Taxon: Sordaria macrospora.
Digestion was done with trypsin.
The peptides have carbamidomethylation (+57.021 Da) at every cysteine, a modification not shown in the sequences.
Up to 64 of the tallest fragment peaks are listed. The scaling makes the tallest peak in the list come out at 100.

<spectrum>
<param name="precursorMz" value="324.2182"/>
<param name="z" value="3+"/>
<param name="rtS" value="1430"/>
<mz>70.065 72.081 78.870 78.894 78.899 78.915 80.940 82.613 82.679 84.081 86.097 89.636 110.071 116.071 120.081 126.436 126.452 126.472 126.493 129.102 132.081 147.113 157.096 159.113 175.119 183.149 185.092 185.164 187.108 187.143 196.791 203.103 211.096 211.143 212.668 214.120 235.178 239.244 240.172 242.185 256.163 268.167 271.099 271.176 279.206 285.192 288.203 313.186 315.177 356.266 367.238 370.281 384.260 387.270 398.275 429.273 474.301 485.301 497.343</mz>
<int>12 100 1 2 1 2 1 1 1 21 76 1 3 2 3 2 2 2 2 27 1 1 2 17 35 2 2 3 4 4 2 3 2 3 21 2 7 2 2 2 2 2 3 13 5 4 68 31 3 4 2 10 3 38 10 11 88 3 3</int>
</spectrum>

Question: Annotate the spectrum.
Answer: 175.119 [y1], 288.203 [y2], 387.270 [y3], 474.301 [y4], 242.185 [b2], 398.275 [b4], 497.343 [b5], 271.176 [y2-NH3], 240.172 [b5-H2O²⁺], 370.281 [a4], 129.102 [internal GV-CO], 157.096 [internal GV], 159.113 [internal VS-CO], 187.108 [internal VS], 256.163 [internal GVV], 285.192 [internal KGV], 384.260 [internal KGVV], 72.081 [imm. V], 84.081 [imm. K-NH3], 86.097 [imm. L/I]

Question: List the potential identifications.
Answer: LKGVVSVIR
Match confidence: 0.99